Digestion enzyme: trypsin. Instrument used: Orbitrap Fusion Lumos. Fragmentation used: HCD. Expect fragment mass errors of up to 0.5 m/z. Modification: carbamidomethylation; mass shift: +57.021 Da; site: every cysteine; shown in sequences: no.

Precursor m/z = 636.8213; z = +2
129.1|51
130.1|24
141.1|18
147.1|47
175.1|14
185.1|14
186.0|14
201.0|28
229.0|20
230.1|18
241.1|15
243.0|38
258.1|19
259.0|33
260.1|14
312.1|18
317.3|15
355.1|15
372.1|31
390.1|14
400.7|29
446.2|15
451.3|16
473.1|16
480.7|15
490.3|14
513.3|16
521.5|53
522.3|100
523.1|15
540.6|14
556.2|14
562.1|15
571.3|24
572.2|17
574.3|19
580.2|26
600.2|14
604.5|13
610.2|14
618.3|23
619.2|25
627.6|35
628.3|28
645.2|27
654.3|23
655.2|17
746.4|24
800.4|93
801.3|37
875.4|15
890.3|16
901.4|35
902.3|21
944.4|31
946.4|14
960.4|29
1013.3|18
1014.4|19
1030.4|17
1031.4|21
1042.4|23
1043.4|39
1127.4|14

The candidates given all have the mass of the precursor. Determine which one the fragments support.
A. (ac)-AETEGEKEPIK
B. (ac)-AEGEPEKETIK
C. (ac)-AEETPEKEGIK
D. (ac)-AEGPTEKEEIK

C - (ac)-AEETPEKEGIK. Number of matched b and y ions: 10 for A, 9 for B, 15 for C and 7 for D.

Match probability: 99%
Peak assignments: 129.1 (y1-H2O) | 147.1 (y1) | 243.0 (b2) | 260.1 (y2) | 317.3 (y3) | 372.1 (b3) | 400.7 (y7^2+) | 446.2 (y4) | 451.3 (y8^2+) | 473.1 (b4) | 574.3 (y5) | 580.2 (y10^2+) | 627.6 (precursor-H2O^2+) | 800.4 (y7) | 801.3 (y7 isotope) | 901.4 (y8) | 902.3 (y8 isotope) | 1013.3 (b9) | 1030.4 (y9)